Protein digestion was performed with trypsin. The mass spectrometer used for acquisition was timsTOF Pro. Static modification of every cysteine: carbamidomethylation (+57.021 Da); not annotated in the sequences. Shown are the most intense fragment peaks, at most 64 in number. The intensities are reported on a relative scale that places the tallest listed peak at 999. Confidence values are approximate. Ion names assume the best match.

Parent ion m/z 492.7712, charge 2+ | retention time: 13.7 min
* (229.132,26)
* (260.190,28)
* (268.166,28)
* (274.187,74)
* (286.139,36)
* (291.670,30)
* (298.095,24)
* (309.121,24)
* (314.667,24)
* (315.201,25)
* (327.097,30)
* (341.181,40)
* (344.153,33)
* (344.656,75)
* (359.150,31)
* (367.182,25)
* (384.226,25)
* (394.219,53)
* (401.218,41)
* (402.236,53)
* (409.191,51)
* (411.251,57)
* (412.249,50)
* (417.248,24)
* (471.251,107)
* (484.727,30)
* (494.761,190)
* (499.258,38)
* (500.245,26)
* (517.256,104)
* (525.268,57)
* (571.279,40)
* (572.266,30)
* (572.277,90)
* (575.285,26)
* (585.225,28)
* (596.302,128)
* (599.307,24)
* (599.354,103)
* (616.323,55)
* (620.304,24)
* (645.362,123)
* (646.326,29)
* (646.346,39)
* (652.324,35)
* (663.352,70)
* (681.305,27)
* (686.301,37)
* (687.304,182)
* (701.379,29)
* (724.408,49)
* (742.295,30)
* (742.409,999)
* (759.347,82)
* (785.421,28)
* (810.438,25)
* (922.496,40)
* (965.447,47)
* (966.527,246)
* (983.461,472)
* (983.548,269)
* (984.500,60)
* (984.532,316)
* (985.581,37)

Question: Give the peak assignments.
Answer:
  315.201 y3
  402.236 y4
  517.256 y5
  645.362 y6
  742.409 y7
  384.226 y4-H2O
  499.258 y5-H2O
  314.667 y6-NH3²⁺
  724.408 y7-H2O
  652.324 b6-H2O
  984.532 precursor
  341.181 internal-PKD
  525.268 internal-PKDSP
  596.302 internal-PKDSPA

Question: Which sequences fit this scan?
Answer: ELPKDSPAK
Confidence in the match: high

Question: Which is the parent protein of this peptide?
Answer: Lysine exporter protein (CCNA_00029, A0A0H3C2K2), residues 104 to 112.

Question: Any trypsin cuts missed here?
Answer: Total missed: 1 (after K4).

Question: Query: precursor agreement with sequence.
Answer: Calculation gives m/z 492.7717, hence an error of -0.9 ppm.